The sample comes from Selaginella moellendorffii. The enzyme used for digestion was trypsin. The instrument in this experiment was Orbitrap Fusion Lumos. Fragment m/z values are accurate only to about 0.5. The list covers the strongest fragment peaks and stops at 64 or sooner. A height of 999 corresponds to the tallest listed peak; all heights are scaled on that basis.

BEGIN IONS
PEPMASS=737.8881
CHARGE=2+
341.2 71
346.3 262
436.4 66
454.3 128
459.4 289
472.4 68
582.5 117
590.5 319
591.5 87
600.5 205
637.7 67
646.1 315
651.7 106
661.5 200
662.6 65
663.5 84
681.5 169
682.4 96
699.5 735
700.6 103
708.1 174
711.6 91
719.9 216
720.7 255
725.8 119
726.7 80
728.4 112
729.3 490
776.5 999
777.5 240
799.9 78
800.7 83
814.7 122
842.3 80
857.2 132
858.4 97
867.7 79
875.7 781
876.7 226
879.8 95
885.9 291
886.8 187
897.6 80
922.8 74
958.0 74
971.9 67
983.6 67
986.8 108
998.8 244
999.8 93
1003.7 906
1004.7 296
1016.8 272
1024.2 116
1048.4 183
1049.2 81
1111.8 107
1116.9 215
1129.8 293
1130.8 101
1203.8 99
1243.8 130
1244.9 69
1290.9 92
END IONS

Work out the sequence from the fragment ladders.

Neutral precursor mass: 1473.762 Da, from m/z 737.8881 at charge 2+.

For the y series, read from the C-terminus and start from water plus a proton (19.018):
y 346.3: +327.3 = a gap of unknown composition
y 459.4: +113.1 = L/I
y 590.5: +131.1 = M
y 661.5: +71.0 = A
y 776.5: +115.0 = D
y 875.7: +99.2 = V
y 1003.7: +128.0 = K/Q
y 1116.9: +113.2 = L/I
y 1203.8: +86.9 = S
y 1290.9: +87.1 = S
Taking the last y ion from MH+ leaves 183.9 = perhaps A + L/I, or P + S (order unknown)

b series, N-terminal end first, starting from the mass of a proton (1.007):
b 472.4: +471.4 = a gap of unknown composition
b 600.5: +128.1 = K/Q
b 699.5: +99.0 = V
b 814.7: +115.2 = D
b 1016.8: +202.1 = perhaps A + M, or C + V, or D + S, or T + T (order unknown)
b 1129.8: +113.0 = L/I
b 1243.8: +114.0 = N
Mass difference, last b ion to MH+ minus H2O: 213.0 = perhaps G + R, or N + V (order unknown)

Result: [183.9]SSL(K/Q)VDAMLN[213.0], incomplete where a mass is shown. Any L could be I.

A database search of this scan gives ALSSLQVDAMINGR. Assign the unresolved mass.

AL weighs 184.121, for the gap of 183.9.
GR weighs 213.123, for the gap of 213.0.
The whole peptide comes to 1473.761 Da, against 1473.762 measured.

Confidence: secure
Annotation: 346.3: y3, 459.4: y4, 590.5: y5, 661.5: y6, 776.5: y7, 875.7: y8, 1003.7: y9, 1116.9: y10, 1203.8: y11, 1290.9: y12, 646.1: y12^2, 472.4: b5, 600.5: b6, 699.5: b7, 814.7: b8, 1016.8: b10, 1129.8: b11, 1243.8: b12, 341.2: b4-18, 454.3: b5-18, 582.5: b6-18, 681.5: b7-18, 867.7: b9-18, 998.8: b10-18, 1111.8: b11-18, 729.3: precursor-18^2, 591.5: y5 M+1, 662.6: y6 M+1, 682.4: b7-18 M+1, 700.6: b7 M+1, 777.5: y7 M+1, 876.7: y8 M+1, 999.8: b10-18 M+1, 1004.7: y9 M+1, 1130.8: b11 M+1, 1244.9: b12 M+1